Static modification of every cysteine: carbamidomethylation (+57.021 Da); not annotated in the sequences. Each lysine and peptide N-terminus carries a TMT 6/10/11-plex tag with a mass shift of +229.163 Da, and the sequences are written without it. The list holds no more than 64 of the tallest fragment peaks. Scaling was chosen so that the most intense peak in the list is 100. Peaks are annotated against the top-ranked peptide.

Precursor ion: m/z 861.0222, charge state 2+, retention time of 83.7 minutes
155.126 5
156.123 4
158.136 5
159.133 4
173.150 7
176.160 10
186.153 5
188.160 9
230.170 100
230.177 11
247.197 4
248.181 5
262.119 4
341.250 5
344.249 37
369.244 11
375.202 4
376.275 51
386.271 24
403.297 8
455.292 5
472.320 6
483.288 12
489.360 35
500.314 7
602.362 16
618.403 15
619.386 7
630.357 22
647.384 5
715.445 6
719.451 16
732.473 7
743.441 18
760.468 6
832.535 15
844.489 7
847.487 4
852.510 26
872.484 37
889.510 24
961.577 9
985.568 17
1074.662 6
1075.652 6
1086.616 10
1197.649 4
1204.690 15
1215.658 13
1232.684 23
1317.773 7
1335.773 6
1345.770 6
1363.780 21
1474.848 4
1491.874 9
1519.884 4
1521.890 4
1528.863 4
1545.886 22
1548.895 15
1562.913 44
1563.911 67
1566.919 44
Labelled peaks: {"230.170": "cleaved tag", "262.119": "int. NF", "375.202": "int. NFL", "376.275": "y1", "386.271": "b1", "472.320": "a2", "483.288": "b2-NH3", "489.360": "y2", "500.314": "b2", "602.362": "y8-H2O(2+)", "618.403": "y3", "619.386": "a3", "630.357": "b3-NH3", "647.384": "b3", "719.451": "y4", "732.473": "a4", "743.441": "b4-NH3", "760.468": "b4", "832.535": "y5", "852.510": "precursor-NH3(2+)", "872.484": "b5-NH3", "889.510": "b5", "961.577": "y6", "985.568": "b6-NH3", "1074.662": "y7", "1086.616": "b7-NH3", "1204.690": "a8", "1215.658": "b8-NH3", "1232.684": "b8", "1317.773": "y9-H2O", "1335.773": "y9", "1345.770": "b9"}
Interpretation: RNFLELTELK
Chance of being right: 0.99
PTMs: only the fixed ones
Molecular formula: C73[13C]8H135N17[15N]2O21
Precursor error: +0.5 ppm
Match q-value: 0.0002
From protein: V-type proton ATPase 116 kDa subunit a 1 (Atp6v0a1, Q9Z1G4)
Protein's organism: Mus musculus

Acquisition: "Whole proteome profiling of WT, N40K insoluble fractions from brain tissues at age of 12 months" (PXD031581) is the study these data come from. This one is from Mus musculus. Recorded for this sample: run type: fraction series; material: hippocampus; time: 12 months of age; extract: RIPA-insoluble fraction (8 M urea, 2% SDS); tmt mix: wild type and N40K transgenic; fraction: 25. The digestion used trypsin. The spectra come from Q Exactive HF, and fragmentation was by HCD.